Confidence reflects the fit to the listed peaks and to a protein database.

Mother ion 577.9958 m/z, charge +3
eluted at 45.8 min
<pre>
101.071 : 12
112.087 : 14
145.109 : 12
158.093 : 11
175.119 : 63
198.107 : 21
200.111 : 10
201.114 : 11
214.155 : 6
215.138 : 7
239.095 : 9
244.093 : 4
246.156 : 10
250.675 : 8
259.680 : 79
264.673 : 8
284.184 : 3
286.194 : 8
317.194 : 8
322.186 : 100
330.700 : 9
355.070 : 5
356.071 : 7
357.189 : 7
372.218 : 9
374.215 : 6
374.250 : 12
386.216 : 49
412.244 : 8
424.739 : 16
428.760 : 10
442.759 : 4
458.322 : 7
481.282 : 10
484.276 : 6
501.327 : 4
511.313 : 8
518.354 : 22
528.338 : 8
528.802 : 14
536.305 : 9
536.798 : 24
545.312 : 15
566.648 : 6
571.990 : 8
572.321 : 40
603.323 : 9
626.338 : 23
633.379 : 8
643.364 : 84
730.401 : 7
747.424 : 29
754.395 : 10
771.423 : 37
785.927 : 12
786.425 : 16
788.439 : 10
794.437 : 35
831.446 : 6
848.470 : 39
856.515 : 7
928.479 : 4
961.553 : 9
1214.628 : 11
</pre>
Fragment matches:
  175.119 y(1) +R
  246.156 y(2) +A
  518.354 y(3) +K[iTRAQ4plex]
  259.680 y(3)^2
  633.379 y(4) +D
  317.194 y(4)^2
  747.424 y(5) +N
  374.215 y(5)^2
  848.470 y(6) +T
  424.739 y(6)^2
  961.553 y(7) +L
  481.282 y(7)^2
  545.312 y(8)^2 +Q
  215.138 b(2)^2 +[iTRAQ4plex]-RQ
  528.338 b(3) +V
  264.673 b(3)^2
  643.364 b(4) +D
  322.186 b(4)^2
  771.423 b(5) +Q
  386.216 b(5)^2
  442.759 b(6)^2 +L
  1214.628 b(9) +TND
  158.093 y(1)-NH3
  501.327 y(3)-NH3
  730.401 y(5)-NH3
  831.446 y(6)-NH3
  536.305 y(8)-H2O^2
  536.798 y(8)-NH3^2
  412.244 b(2)-NH3
  511.313 b(3)-NH3
  626.338 b(4)-NH3
  754.395 b(5)-NH3
  484.276 b(7)-H2O^2
  571.990 precursor-H2O^3
  572.321 precursor-NH3^3
  244.093 int DQ
  603.323 int TNDK[iTRAQ4plex]
  101.071 imm(Q)
  112.087 imm(R-NH3)
  145.109 cleaved tag
Suggested sequence: [iTRAQ4plex]-RQVDQLTNDK[iTRAQ4plex]AR, 0.99
Modifications: an iTRAQ 4-plex tag on the N-terminus and an iTRAQ 4-plex tag on K10 | Chemical formula: C66[13C]6H126N24[15N]2O23 | Theoretical neutral mass: 1730.9631 Da | Precursor error: +1.4 ppm | Backbone bonds with an ion: 10 of 11 | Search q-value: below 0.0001 | Source protein: Vimentin (Vim, P20152) | Protein positions: 159-170 | Organism: Mus musculus | Measured neutral mass: 1730.966 Da | Order not shown by the fragments: R1-Q2

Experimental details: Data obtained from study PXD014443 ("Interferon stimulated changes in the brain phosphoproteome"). The sample was obtained from Mus musculus. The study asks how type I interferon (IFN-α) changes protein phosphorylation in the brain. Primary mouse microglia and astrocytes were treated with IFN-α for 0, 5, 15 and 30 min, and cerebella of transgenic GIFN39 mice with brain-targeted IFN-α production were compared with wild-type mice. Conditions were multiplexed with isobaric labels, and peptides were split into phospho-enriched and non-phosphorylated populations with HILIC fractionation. The digest was prepared with trypsin. Instrument: Q Exactive.